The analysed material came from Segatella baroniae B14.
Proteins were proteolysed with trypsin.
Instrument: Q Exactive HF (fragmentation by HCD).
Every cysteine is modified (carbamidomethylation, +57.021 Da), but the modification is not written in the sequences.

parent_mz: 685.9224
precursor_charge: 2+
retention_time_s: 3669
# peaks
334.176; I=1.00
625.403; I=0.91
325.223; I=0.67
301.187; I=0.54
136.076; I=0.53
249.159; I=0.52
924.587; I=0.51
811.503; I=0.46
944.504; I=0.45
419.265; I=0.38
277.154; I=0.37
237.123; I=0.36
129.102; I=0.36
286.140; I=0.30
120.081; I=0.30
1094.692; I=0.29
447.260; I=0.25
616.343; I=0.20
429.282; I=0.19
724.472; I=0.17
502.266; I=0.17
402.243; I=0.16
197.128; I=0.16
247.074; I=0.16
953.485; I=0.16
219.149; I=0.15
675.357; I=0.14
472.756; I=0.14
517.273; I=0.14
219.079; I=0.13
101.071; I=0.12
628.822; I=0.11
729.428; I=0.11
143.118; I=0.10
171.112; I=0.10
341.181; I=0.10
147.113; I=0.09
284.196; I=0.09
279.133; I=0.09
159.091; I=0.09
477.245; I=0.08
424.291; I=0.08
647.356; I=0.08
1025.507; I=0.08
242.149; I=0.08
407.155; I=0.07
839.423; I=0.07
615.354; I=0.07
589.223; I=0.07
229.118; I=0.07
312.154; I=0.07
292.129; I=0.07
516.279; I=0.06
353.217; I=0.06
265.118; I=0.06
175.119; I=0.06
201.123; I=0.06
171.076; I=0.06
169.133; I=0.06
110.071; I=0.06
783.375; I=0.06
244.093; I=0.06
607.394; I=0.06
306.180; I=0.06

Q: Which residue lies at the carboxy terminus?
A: That is lysine (K).

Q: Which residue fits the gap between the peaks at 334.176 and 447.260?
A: A difference of 113.084 is observed; it matches leucine or isoleucine (L/I), residue mass 113.084.

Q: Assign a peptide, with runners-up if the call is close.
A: IYGILSVPVKPGK
Certainty: very high, 99%
Other contenders: none in contention

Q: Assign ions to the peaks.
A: 147.113: y1; 301.187: y3; 429.282: y4; 625.403: y6; 724.472: y7; 811.503: y8; 924.587: y9; 1094.692: y11; 277.154: b2; 334.176: b3; 447.260: b4; 129.102: y1-H2O; 249.159: a2; 306.180: a3; 419.265: a4; 143.118: int. GI-CO; 169.133: int. VP-CO; 171.112: int. GI; 197.128: int. VP; 201.123: int. LS; 284.196: int. GIL; 325.223: int. PVK; 424.291: int. VPVK; 136.076: imm Y
Probable co-eluting peptide: LTHM(ox)NSVWTNQLVDVAGR, charge 3, m/z 686.35; its peaks: 175.119: y1; 402.243: y4; 517.273: y5; 616.343: y6; 729.428: y7